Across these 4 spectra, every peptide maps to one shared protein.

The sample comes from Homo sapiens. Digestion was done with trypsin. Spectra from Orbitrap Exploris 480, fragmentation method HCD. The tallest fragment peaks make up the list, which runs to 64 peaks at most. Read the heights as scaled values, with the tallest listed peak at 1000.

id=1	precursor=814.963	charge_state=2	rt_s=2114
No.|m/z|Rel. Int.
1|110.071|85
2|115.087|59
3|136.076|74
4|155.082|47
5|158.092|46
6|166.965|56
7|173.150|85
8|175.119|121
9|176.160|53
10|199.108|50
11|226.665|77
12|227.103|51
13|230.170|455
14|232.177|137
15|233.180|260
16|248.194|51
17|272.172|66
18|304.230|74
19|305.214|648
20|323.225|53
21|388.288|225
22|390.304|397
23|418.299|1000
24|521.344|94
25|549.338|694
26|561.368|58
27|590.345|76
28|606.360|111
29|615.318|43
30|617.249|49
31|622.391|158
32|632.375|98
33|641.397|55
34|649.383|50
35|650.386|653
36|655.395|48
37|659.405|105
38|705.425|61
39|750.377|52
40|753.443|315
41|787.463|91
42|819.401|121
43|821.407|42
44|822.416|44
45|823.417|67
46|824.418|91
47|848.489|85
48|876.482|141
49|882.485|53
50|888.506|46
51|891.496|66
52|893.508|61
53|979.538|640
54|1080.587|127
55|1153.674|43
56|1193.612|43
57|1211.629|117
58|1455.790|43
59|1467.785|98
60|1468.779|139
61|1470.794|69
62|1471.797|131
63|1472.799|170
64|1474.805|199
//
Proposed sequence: (tmtpro)-LMTPEK(tmtpro)QSS
Conf.: 0.99
Peaks accounted for:
199.108	TP internal
227.103	PE internal
305.214	intact tag
390.304	a1
418.299	b1
521.344	a2
549.338	b2
561.368	K(tmtpro)Q internal
622.391	a3
632.375	b3-H2O
641.397	PEK(tmtpro)-H2O internal
650.386	b3
659.405	PEK(tmtpro) internal
753.443	y4
787.463	PEK(tmtpro)Q internal
848.489	a5
876.482	b5
882.485	y5
979.538	y6
1080.587	y7
1193.612	y8-H2O
1211.629	y8

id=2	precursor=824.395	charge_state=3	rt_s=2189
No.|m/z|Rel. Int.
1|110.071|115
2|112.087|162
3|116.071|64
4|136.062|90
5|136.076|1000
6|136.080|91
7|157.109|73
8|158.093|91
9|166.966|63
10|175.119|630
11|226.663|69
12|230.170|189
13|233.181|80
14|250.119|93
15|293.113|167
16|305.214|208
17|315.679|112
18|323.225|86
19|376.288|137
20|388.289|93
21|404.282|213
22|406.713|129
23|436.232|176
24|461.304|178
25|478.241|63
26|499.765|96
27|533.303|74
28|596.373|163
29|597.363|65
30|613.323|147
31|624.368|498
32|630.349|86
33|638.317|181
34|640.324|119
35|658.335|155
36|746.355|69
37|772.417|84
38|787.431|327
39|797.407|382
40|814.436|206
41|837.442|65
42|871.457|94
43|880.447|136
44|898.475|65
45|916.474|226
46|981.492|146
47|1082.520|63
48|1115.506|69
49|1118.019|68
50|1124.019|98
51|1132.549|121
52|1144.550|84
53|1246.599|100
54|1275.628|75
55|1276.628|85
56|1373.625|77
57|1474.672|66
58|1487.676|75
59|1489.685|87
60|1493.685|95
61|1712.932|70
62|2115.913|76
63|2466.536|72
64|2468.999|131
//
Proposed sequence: (tmtpro)-VGYYETDNYTM(ox)PSPAMRR
Conf.: 0.99
Peaks accounted for:
112.087	immonium R-NH3
136.076	immonium Y
157.109	y1-H2O
158.093	y1-NH3
175.119	y1
293.113	YE internal
305.214	intact tag
315.679	y5 2+
376.288	a1
404.282	b1
461.304	b2
533.303	y4
596.373	a3
613.323	y5-NH3
624.368	b3
630.349	y5
640.324	PSPAMR internal
787.431	b4
797.407	y7-NH3
814.436	y7
916.474	b5
1132.549	b7
1246.599	b8
1275.628	y11-CH4SO
1276.628	y11-CH4SO M+1
1493.685	b10-NH3

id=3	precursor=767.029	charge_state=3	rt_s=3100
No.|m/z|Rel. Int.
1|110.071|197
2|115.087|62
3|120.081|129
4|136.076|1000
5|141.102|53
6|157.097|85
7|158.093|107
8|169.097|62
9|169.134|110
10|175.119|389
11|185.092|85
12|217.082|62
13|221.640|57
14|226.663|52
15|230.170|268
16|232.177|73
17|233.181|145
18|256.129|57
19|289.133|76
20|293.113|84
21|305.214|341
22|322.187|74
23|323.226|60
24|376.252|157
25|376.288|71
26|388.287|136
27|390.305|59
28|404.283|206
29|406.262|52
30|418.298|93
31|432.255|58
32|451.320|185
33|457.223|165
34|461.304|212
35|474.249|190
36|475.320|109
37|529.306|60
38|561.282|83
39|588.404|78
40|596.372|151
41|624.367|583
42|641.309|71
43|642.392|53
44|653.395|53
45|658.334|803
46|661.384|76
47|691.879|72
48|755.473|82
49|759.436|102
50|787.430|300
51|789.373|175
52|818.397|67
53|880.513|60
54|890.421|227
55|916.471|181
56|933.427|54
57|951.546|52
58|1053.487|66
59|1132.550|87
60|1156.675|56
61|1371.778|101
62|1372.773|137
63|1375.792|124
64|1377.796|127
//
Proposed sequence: (tmtpro)-VGYYETDNYTMPSPAMR
Conf.: 0.99
Peaks accounted for:
136.076	immonium Y
141.102	PA-CO internal
157.097	PS-CO internal
158.093	y1-NH3
169.097	PA internal
175.119	y1
185.092	PS internal
217.082	TD internal
256.129	SPA internal
289.133	y2-NH3
293.113	YE internal
305.214	intact tag
376.288	a1
404.283	b1
457.223	y4-NH3
461.304	b2
474.249	y4
561.282	y5
596.372	a3
624.367	b3
641.309	y6-NH3
658.334	y6
759.436	a4
787.430	b4
789.373	y7
890.421	y8
916.471	b5
1053.487	y9
1132.550	b7

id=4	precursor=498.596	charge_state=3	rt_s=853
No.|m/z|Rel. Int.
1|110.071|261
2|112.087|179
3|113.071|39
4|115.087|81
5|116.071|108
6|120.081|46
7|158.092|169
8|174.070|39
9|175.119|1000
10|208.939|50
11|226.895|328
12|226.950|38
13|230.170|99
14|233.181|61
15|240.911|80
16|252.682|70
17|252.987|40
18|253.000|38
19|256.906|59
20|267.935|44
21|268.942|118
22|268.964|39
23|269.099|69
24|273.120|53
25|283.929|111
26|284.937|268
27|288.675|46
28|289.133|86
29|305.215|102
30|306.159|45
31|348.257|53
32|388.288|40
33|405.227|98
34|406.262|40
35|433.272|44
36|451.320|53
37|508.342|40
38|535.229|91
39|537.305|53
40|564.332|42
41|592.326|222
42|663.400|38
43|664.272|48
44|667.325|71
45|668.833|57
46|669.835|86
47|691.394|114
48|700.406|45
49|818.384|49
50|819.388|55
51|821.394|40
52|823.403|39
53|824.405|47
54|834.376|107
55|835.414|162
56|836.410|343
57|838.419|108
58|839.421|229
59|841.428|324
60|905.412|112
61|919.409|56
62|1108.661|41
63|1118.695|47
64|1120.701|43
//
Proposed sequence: (tmtpro)-QRAGLENMDR
Conf.: 0.99
Peaks accounted for:
112.087	immonium R-NH3
158.092	y1-NH3
175.119	y1
273.120	y2-NH3
305.215	intact tag
433.272	b1
535.229	y4
537.305	b7 2+
664.272	y5
700.406	b4-NH3
834.376	y7
905.412	y8

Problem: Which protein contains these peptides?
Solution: Fatty-acid amide hydrolase 1 (FAAH, O00519).

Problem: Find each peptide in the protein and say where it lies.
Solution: QRAGLENMDR (48-57), VGYYETDNYTMPSPAMR (327-343), VGYYETDNYTMPSPAMRR (327-344), LMTPEKQSS (571-579).

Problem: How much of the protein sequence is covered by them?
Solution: The peptides cover 37 of the 579 residues, i.e. 6%.